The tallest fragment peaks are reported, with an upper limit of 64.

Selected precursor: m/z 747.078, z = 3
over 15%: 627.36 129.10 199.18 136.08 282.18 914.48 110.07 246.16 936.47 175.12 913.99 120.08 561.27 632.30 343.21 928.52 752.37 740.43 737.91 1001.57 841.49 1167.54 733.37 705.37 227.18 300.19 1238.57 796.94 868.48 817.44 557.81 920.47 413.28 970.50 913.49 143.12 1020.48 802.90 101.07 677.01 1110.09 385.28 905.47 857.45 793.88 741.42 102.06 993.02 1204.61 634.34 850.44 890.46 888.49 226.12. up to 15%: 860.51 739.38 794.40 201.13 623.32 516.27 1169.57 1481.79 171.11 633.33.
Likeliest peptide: VSILPGGSPQVEFSTIGNIPAR
Match confidence: 0.90
Modified residues: none; Elemental formula: C100H163N27O31; Source protein: Ferredoxin (DEACI_1551, A0A8S0W3F2); Location: 321-342; Order not shown by the fragments: V1-I3, P5-V11, E12-F13, G17-I19
Interpreted peaks:
101.07  Imm-Q
102.06  Imm-E
120.08  Imm-F
175.12  y1
246.16  y2
282.18  b3-H2O
300.19  b3
343.21  y3
385.28  a4
413.28  b4
627.36  y6
740.43  y7
841.49  y8
905.47  y18-NH3^2
913.99  y18^2
928.52  y9
970.50  y19^2
1204.61  y11
1481.79  b15-H2O
Probable co-eluting peptide: IITTEAIMKIPSAQHLAFSAETAAEDAR, charge 4, m/z 747.14; its peaks: b2 227.18, y5 561.27, y6 632.30, b9 1001.57, y11 1167.54, y12 1238.57

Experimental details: Sample origin: Acididesulfobacillus acetoxydans. Sample conditions: strain: DSM 29876; material: cells; medium: anoxic basal medium with glycerol and yeast extract; time: mid-exponential phase; treatment: nitrate as electron acceptor (20 mM nitrate). Digestion enzyme: trypsin. These are HCD spectra acquired on Orbitrap Exploris 480.